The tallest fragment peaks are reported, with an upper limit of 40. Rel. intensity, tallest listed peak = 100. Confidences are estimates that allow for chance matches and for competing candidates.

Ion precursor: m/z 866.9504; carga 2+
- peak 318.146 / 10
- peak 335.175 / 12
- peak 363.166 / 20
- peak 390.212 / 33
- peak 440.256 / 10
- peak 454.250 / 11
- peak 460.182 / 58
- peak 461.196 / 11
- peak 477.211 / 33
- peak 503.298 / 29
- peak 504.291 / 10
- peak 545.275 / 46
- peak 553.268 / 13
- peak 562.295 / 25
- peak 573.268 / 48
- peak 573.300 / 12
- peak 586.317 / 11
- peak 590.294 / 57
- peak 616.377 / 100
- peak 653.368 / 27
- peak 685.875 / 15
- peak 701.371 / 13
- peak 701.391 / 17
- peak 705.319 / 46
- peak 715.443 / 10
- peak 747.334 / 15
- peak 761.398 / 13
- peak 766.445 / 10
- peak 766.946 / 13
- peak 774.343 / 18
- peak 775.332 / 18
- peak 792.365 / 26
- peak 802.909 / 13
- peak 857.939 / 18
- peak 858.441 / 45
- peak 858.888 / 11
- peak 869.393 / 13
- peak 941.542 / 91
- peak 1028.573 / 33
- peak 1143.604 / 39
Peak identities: y3 +NTR (390.21) | y4 +I (503.30) | y5 +L (616.38) | y6 +V (715.44) | y8 +PE (941.54) | y9 +S (1028.57) | y10 +D (1143.60) | y12²⁺ +NL (685.88) | y14²⁺ +YA (802.91) | b4 (363.17) | b5 +N (477.21) | b6 +L (590.29) | b7 +D (705.32) | b8 +S (792.37) | b5-NH3 (460.18) | b6-NH3 (573.27) | b8-H2O (774.34) | b8-NH3 (775.33) | a4 (335.18) | a6 (562.30) | prec-H2O²⁺ (857.94) | prec-NH3²⁺ (858.44)
Likeliest peptide: AGYANLDSPEVLINTR [0.99]
Modified residues: none | Formula: C75H121N21O26 | Calculated monoisotopic mass: 1731.8792 Da | Bond coverage: 10 of 15 | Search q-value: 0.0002 | Observed mass: 1731.886 Da

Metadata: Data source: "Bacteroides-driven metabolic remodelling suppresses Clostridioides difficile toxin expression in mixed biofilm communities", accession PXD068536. The sample is from Phocaeicola dorei CL02T00C15. Sample conditions: strain: CL02T00C15; medium: SAB+ broth. The digestion used trypsin. Run on timsTOF Pro.